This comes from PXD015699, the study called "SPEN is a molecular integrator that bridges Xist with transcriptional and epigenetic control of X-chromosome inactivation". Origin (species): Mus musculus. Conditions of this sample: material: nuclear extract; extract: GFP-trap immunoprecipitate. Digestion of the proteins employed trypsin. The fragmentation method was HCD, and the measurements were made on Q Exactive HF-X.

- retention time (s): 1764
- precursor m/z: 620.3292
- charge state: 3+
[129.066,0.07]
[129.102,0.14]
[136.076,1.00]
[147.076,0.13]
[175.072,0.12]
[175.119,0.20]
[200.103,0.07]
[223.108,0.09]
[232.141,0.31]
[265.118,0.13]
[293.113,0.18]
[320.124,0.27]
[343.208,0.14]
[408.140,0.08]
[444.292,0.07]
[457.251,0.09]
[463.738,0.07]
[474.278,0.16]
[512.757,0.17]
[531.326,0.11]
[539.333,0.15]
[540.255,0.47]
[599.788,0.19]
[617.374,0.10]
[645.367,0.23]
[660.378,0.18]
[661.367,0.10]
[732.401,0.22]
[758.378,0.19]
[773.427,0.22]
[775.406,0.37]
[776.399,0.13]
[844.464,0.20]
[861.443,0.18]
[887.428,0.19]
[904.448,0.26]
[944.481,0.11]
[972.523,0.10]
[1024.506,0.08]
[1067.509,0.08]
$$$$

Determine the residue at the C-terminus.
R (arginine).

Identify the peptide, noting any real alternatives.
RSVPVSSSSGAAQNSGIVR
Estimated probability: 99%

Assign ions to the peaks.
175.119 → y1
200.103 → int GAA
343.208 → b3
444.292 → y4
463.738 → b10-H2O++
531.326 → y5
539.333 → b5
645.367 → y6
773.427 → y7
844.464 → y8
944.481 → b10
972.523 → y10

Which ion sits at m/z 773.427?
At m/z 773.427: y7, corresponding to the last 7 residues (QNSGIVR), charge 1+.

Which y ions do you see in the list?
y1, y4, y5, y6, y7, y8 and y10.